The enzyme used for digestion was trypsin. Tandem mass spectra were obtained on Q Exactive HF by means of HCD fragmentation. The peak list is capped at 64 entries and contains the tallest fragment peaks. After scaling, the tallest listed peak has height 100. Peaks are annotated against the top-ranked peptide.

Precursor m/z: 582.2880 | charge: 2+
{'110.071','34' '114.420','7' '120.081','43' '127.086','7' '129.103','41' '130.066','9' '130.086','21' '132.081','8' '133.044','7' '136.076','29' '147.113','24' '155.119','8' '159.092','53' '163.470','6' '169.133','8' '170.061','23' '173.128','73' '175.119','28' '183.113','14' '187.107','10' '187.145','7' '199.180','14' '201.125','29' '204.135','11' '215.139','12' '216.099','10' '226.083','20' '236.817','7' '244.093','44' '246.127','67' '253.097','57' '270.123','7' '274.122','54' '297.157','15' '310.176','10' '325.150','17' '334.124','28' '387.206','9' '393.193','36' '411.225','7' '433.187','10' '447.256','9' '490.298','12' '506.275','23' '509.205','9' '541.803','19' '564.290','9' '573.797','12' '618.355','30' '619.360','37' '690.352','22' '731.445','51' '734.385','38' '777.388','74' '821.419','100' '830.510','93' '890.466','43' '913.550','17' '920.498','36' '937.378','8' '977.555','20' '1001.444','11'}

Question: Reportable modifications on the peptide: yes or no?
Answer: No modifications to list.

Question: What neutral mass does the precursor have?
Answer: The expression (m/z − 1.00728) × 2 evaluates to 1162.561 Da.

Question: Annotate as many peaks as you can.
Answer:
- 175.119: y(1)
- 393.193: y(3)
- 506.275: y(4)
- 619.360: y(5)
- 734.385: y(6)
- 821.419: y(7)
- 920.498: y(8)
- 244.093: b(2)
- 226.083: b(2)-H2O
- 325.150: b(3)-H2O
- 216.099: a(2)

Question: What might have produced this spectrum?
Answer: ENVSDLISMR
Assignment confidence: 0.99
Looks chimeric with: WM[Oxidation]VIQTLTR (2+), giving b(2) 334.124, y(4) 490.298, y(5) 618.355, y(6) 731.445, y(7) 830.510